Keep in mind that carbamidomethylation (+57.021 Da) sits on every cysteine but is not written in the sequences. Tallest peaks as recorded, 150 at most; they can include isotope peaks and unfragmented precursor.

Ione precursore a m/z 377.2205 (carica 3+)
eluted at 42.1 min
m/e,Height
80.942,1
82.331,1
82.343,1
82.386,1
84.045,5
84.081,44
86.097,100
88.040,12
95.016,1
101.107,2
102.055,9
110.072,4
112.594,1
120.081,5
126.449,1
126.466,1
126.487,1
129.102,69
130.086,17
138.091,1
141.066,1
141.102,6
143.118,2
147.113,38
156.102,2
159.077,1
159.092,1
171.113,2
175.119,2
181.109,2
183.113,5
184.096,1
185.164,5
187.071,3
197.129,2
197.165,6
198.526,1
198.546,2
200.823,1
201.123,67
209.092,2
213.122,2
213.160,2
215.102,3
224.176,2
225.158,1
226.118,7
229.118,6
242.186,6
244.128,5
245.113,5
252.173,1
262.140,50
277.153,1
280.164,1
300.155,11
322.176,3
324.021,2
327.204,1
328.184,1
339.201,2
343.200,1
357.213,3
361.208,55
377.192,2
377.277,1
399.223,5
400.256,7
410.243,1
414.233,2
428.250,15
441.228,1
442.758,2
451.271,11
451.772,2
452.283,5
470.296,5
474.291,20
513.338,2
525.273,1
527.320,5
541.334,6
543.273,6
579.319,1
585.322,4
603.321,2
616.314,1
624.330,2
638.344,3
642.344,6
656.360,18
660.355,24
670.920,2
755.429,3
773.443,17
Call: DLKIGEIVDK
Probability correct: 99%
Monoisotopic mass: 1128.6390 Da
Precursor mass error: +0.6 ppm
Explained intensity: 86%
Bonds covered: 8 of 9
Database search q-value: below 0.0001
Order taken from the database: D1-L2
Ion assignments:
147.113 → y1
262.140 → y2
361.208 → y3
181.109 → y3^2+
474.291 → y4
660.355 → y6
773.443 → y7
451.271 → y8^2+
229.118 → b2
357.213 → b3
470.296 → b4
527.320 → b5
656.360 → b6
129.102 → y1-H2O
130.086 → y1-NH3
244.128 → y2-H2O
245.113 → y2-NH3
343.200 → y3-H2O
585.322 → y5-H2O
642.344 → y6-H2O
755.429 → y7-H2O
442.758 → y8-NH3^2+
339.201 → b3-H2O
452.283 → b4-H2O
638.344 → b6-H2O
88.040 → a1
201.123 → a2
143.118 → internal-IG-CO
159.077 → internal-GE-CO
171.113 → internal-IG
185.164 → internal-IV-CO
187.071 → internal-GE
213.160 → internal-IV
215.102 → internal-VD
242.186 → internal-LK
300.155 → internal-IGE
328.184 → internal-IVD
399.223 → internal-GEIV
428.250 → internal-KIGE
84.045 → imm E-H2O
84.081 → imm K-NH3
86.097 → imm L/I
101.107 → imm K
102.055 → imm E
451.772 → y8^2+ 13C

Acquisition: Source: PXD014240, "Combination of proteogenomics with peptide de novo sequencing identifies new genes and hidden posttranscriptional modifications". Sample: Sordaria macrospora. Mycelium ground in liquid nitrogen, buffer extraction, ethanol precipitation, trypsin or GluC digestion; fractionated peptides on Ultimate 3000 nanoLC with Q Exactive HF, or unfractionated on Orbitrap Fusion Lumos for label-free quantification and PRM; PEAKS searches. Sample conditions: strain: R19027 (wild type); genotype: wild type; genome: PRJNA391581; material: mycelium; time: 7 days; medium: BMM liquid medium; method: trypsin digestion, pH 8. Digestion was done with trypsin.